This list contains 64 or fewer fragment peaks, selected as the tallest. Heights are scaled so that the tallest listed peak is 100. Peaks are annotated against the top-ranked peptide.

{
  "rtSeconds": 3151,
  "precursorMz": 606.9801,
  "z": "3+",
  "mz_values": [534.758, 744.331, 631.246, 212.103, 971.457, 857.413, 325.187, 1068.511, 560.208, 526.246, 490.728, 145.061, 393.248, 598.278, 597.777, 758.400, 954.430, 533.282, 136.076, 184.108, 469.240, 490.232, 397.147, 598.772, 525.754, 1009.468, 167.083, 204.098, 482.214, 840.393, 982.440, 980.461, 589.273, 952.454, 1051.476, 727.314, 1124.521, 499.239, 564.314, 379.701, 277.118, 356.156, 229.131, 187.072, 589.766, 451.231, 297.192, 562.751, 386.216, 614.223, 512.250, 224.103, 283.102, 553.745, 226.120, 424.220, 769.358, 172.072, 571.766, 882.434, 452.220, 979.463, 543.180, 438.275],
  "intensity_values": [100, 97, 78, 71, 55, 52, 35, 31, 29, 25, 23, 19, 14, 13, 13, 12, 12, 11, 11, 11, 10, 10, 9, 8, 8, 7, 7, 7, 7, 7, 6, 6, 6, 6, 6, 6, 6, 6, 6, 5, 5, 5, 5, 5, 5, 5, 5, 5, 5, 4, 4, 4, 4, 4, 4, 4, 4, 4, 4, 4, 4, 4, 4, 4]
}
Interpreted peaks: 758.400 y7; 533.282 y5; 167.083 b2-H2O; 379.701 y7 2+; 386.216 y4
Sequences that fit:
1. SPIFHPGPVEPQFGPGR	0.40
Measured neutral mass: 1817.918 Da

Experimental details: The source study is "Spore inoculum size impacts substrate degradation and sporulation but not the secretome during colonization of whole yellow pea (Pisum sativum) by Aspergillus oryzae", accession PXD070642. Species in the dataset: Lathyrus oleraceus and Aspergillus oryzae RIB40. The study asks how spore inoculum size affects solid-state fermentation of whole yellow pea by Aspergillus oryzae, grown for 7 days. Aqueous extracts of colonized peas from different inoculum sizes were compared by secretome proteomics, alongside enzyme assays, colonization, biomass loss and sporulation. The sample: material: aqueous extract of colonized pea; time: 7 days; medium: whole yellow pea (solid-state fermentation). Digested with trypsin. Acquired on Orbitrap Exploris 480.